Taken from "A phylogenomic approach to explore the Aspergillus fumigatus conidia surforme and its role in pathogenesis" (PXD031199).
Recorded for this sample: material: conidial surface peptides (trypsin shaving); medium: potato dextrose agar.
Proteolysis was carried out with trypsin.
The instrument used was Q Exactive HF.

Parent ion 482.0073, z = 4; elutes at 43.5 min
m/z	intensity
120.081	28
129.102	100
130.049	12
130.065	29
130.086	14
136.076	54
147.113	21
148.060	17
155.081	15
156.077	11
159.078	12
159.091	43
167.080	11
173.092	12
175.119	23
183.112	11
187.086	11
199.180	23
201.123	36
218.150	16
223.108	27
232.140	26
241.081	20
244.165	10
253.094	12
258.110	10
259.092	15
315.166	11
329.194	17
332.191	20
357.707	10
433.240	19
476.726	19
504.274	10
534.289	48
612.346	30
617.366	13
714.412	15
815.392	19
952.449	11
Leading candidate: KGDATNLDHVQVLTTNAK - 90%
Modifications: none; Elemental formula: C81H137N25O29; Calculated mass: 1924.0014 Da; Explained intensity: 39%; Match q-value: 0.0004
Fragment annotation: y1-H2O at 129.102 | y1-NH3 at 130.086 | y1 at 147.113 | y2-NH3 at 201.123 | y2 at 218.150 | y3-NH3 at 315.166 | y3 at 332.191 | y4 at 433.240 | b9²⁺ at 476.726 | y5 at 534.289 | b8 at 815.392 | b9 at 952.449